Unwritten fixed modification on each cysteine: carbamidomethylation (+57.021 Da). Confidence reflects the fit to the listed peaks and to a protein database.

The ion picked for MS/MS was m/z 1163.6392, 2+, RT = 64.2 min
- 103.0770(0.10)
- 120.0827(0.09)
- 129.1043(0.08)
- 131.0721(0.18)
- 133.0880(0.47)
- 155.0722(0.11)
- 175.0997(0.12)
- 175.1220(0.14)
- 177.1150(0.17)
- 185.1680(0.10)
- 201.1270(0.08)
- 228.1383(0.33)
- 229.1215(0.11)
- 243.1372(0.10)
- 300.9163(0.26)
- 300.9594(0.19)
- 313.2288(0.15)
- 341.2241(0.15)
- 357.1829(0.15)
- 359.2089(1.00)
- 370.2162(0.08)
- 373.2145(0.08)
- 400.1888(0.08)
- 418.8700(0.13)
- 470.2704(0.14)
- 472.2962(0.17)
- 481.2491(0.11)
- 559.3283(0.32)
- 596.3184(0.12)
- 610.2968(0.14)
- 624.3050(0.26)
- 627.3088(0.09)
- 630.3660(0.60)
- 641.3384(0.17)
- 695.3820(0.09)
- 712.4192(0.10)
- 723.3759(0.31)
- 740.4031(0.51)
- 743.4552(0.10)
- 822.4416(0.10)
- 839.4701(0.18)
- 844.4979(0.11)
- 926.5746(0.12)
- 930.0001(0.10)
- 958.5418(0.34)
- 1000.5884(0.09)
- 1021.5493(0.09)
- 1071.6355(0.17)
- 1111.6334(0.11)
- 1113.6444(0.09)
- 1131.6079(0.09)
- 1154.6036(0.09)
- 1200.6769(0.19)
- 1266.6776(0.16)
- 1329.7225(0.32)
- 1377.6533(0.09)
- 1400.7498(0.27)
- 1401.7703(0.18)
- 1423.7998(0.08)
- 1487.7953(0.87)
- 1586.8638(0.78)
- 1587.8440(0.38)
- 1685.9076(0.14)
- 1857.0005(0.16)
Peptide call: AGVIEGNVVSAEEINTIASLPSR
P(correct): 99%
Modified residues: none
Theoretical neutral mass: 2325.2176 Da
Error: +19.9 ppm
Matched intensity: 65%
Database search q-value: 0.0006
Organism: Brochothrix thermosphacta
Stretches of unproven order: A1-V3, G6-N7, P21-S22
Interpreted peaks: {"y1": 175.1220, "SL internal": 201.1270, "b3": 228.1383, "IE internal": 243.1372, "a4": 313.2288, "b4": 341.2241, "EIN internal": 357.1829, "y3": 359.2089, "GNVV internal": 370.2162, "TIAS internal": 373.2145, "EGNV internal": 400.1888, "b5": 470.2704, "y4": 472.2962, "y5": 559.3283, "b7-NH3": 624.3050, "y6": 630.3660, "b7": 641.3384, "b8-NH3": 723.3759, "b8": 740.4031, "y7": 743.4552, "b9-NH3": 822.4416, "b9": 839.4701, "y8": 844.4979, "y9": 958.5418, "y10": 1071.6355, "y11": 1200.6769, "y12": 1329.7225, "y13": 1400.7498, "y14": 1487.7953, "y15": 1586.8638, "y18": 1857.0005}

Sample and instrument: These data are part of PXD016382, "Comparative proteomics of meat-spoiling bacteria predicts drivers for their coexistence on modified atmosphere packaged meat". Digestion was done with trypsin. Fragmentation: HCD; instrument: Q Exactive HF-X.